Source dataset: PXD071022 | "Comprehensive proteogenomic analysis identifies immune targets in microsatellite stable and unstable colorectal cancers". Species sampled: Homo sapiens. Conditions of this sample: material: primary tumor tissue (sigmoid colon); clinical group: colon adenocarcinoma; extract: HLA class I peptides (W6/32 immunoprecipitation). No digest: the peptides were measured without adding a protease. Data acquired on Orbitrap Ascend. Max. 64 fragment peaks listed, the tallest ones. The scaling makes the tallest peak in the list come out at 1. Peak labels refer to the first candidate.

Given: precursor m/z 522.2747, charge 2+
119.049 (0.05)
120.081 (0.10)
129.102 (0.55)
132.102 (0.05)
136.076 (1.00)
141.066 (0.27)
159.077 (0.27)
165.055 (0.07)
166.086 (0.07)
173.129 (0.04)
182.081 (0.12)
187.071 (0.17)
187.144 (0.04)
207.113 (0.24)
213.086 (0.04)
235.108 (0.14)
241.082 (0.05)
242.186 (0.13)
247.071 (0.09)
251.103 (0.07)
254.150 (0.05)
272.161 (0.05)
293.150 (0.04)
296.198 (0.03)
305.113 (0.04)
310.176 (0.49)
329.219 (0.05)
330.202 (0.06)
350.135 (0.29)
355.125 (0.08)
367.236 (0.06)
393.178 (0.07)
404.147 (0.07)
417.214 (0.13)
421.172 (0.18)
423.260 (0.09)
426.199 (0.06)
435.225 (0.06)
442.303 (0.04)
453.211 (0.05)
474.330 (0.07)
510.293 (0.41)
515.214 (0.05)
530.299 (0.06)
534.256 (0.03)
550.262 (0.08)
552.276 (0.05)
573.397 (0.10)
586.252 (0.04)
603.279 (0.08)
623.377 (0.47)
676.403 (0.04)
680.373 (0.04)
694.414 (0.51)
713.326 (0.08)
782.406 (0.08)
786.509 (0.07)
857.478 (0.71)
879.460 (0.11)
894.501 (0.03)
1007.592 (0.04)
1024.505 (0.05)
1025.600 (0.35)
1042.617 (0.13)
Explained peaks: {"136.076": "Imm-Y", "159.077": "a2", "182.081": "y1", "187.071": "b2", "207.113": "int(YA-28)", "235.108": "int(YA)", "242.186": "int(IK)", "254.150": "int(AIS-18)", "272.161": "int(AIS)", "293.150": "y2-17", "310.176": "y2", "329.219": "int(SIK)", "350.135": "b3", "393.178": "a4", "421.172": "b4", "423.260": "y3", "435.225": "int(YAIS)", "442.303": "int(ISIK)", "510.293": "y4", "534.256": "b5", "603.279": "b6-18", "623.377": "y5", "676.403": "y6-18", "694.414": "y6", "857.478": "y7"}
Best candidate: GEYAISIKY
Chance of being right: 99%
Lower-ranked matches: none
Molecular formula: C49H74N10O15; Matched intensity: 62%; Bond coverage: 7 of 8; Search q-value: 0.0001; Protein match: Guanine nucleotide exchange factor VAV3 (VAV3, Q9UKW4); Organism: Homo sapiens; Observed mass: 1042.535 Da